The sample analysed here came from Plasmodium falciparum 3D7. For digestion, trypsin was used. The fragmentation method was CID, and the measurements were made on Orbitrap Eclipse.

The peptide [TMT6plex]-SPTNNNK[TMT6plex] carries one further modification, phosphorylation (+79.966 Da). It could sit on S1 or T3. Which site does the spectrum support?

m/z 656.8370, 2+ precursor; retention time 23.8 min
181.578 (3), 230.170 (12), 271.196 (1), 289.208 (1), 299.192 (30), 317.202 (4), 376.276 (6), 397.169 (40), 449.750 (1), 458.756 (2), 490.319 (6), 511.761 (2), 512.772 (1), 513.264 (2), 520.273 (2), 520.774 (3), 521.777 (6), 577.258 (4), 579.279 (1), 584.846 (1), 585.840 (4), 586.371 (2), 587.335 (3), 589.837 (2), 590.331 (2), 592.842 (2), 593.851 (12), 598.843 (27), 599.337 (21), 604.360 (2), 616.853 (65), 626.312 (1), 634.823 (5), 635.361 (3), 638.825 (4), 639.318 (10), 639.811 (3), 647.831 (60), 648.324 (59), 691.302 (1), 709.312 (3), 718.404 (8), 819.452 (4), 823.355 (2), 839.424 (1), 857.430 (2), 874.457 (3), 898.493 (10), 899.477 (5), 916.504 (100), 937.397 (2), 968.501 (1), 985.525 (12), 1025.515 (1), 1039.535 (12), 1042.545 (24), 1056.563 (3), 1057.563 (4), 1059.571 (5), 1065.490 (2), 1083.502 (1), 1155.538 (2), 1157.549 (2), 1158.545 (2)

b_1 at 397.169, y_5 at 819.452 and y_6 at 916.504 can be matched with the modification on S1, but not with it on T3. [TMT6plex]-S[Phospho]PTNNNK[TMT6plex], with S1 as the site.

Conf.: near certain
Identified fragments: whole tag = 230.170, y_1 = 376.276, b_1 = 397.169, y_6-H2O++ = 449.750, y_6++ = 458.756, y_2 = 490.319, b_3-H2O = 577.258, y_3-NH3 = 587.335, y_3 = 604.360, parent-H2O++ = 647.831, parent-NH3++ = 648.324, b_4-H2O = 691.302, b_4 = 709.312, y_4 = 718.404, y_5 = 819.452, b_5 = 823.355, b_6-H3PO4 = 839.424, y_6-H2O = 898.493, y_6-NH3 = 899.477, y_6 = 916.504, b_6 = 937.397